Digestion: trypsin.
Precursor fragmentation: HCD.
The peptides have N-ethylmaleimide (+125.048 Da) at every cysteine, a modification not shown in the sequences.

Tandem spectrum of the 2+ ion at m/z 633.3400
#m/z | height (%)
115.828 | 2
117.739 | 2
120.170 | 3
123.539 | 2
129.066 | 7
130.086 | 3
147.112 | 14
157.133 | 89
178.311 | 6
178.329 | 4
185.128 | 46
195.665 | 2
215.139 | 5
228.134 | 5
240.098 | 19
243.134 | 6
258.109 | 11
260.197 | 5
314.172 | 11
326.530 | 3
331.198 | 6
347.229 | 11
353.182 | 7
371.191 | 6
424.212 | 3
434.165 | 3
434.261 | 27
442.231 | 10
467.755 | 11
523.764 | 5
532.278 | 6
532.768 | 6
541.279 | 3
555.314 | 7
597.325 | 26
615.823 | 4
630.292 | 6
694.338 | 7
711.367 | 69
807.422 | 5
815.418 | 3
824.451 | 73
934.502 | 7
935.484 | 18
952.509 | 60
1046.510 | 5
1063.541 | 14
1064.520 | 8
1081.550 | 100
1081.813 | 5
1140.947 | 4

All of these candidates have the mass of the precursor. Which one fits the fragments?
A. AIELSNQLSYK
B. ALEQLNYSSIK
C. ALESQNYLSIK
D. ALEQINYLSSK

B fits best.

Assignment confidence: 99%
Marked peaks:
| m/z | ion |
|---|---|
| 130.09 | y1-NH3 |
| 147.11 | y1 |
| 157.13 | a2 |
| 185.13 | b2 |
| 215.14 | int LE-CO |
| 228.13 | int LN |
| 240.10 | int EQ-H2O |
| 243.13 | int LE |
| 258.11 | int EQ |
| 260.20 | y2 |
| 314.17 | b3 |
| 347.23 | y3 |
| 353.18 | int LEQ-H2O |
| 371.19 | int LEQ |
| 434.26 | y4 |
| 442.23 | b4 |
| 467.76 | y8-H2O²⁺ |
| 532.28 | y9-H2O²⁺ |
| 532.77 | y9-NH3²⁺ |
| 541.28 | y9²⁺ |
| 555.31 | b5 |
| 597.33 | y5 |
| 694.34 | y6-NH3 |
| 711.37 | y6 |
| 807.42 | y7-NH3 |
| 824.45 | y7 |
| 934.50 | y8-H2O |
| 935.48 | y8-NH3 |
| 952.51 | y8 |
| 1063.54 | y9-H2O |
| 1064.52 | y9-NH3 |
| 1081.55 | y9 |